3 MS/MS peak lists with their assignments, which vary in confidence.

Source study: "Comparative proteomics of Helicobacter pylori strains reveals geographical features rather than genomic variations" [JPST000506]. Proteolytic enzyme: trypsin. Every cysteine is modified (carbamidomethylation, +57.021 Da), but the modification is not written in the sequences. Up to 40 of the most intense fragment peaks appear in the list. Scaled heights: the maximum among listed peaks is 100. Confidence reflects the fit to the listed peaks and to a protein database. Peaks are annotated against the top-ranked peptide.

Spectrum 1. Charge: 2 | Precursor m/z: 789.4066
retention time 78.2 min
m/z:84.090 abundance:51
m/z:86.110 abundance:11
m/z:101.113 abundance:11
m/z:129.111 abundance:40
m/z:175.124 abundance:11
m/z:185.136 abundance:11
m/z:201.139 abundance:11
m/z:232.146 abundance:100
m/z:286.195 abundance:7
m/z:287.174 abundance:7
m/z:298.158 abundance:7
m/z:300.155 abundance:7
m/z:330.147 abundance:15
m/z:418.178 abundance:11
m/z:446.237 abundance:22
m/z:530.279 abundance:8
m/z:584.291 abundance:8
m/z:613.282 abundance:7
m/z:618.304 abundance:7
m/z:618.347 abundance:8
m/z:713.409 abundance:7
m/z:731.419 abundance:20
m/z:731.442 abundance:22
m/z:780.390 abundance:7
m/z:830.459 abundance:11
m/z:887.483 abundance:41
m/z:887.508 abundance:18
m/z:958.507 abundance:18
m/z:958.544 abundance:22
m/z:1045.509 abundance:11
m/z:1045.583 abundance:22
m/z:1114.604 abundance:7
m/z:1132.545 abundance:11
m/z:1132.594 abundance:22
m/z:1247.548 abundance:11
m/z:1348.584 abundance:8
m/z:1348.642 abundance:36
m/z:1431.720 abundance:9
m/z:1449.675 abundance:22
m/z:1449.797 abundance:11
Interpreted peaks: 175.12 is y1 +R, 232.15 is y2 +G, 618.30 is y6, 731.42 is y7 +L, 830.46 is y8 +V, 887.48 is y9 +G, 958.54 is y10 +A, 1045.58 is y11 +S, 1348.64 is y14 +TDS, 1449.68 is y15 +T, 446.24 is b4, 1132.59 is b12, 330.15 is y3-NH3, 530.28 is y5-NH3, 713.41 is y7-H2O, 1431.72 is y15-H2O, 1114.60 is b12-H2O, 780.39 is precursor-H2O²⁺
Sequence: KTTDSSAGVLATVDGR (confidence 99%)
Modified residues: none
Intensity explained: 56%

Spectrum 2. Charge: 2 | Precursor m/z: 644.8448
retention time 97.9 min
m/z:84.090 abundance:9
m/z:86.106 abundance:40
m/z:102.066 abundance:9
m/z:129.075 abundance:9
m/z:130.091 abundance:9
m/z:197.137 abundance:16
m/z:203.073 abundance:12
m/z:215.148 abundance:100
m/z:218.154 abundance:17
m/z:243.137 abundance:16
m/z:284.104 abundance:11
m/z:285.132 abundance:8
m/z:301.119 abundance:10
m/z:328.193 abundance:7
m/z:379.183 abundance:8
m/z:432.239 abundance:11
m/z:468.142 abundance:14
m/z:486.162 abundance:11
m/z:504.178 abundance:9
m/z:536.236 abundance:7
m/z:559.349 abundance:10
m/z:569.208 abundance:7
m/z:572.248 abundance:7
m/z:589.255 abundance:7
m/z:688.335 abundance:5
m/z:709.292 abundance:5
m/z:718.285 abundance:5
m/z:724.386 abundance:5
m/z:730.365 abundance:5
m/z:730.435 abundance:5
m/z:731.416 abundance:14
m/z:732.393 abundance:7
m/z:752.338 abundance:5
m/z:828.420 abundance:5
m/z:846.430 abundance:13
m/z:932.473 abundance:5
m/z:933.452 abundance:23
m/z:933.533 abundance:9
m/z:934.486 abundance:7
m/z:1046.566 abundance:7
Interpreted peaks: 218.15 is y2 +AK, 559.35 is y5 +ELV, 731.42 is y7 +GN(deam), 846.43 is y8 +D, 933.45 is y9 +S, 1046.57 is y10 +I, 243.14 is b2 +EI, 130.09 is y1-NH3, 828.42 is y8-H2O, 215.15 is a2
Sequence: EIISDGN(deam)ELVAK (confidence 95%)
Modified residues: deamidation on N7
Intensity explained: 44%

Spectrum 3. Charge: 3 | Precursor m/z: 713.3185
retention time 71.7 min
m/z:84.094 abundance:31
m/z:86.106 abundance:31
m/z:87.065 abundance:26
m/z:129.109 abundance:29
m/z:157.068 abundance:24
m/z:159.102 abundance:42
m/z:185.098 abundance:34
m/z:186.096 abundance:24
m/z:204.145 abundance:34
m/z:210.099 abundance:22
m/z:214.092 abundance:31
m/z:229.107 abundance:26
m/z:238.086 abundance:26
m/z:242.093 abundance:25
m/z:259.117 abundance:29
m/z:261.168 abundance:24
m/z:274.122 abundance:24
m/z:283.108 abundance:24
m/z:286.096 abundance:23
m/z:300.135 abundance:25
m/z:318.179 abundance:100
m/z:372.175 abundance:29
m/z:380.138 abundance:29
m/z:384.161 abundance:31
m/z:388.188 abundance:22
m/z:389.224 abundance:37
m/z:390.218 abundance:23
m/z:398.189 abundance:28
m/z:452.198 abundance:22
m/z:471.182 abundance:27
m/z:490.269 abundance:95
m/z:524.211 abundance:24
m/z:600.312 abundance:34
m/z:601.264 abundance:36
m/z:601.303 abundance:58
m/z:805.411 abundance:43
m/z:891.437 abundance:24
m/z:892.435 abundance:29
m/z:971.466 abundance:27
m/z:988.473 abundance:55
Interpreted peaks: 318.18 is y4, 389.22 is y5 +A, 490.27 is y6 +T, 891.44 is y9 +SWQ, 988.47 is y10 +P, 372.18 is y5-NH3, 600.31 is y7-H2O, 601.30 is y7-NH3, 971.47 is y10-NH3, 300.14 is int(ANN)
Sequence: SSSN(deam)GMANNANTPSWQTAGGGK (confidence 25%); alternatively SSSNGMANNANTPSWQTAGGGK picked at isotope +1 (confidence 15%); alternatively SSSNGMAN(deam)NANTPSWQTAGGGK (confidence 5%); alternatively SSSNGMANN(deam)ANTPSWQTAGGGK (confidence 5%)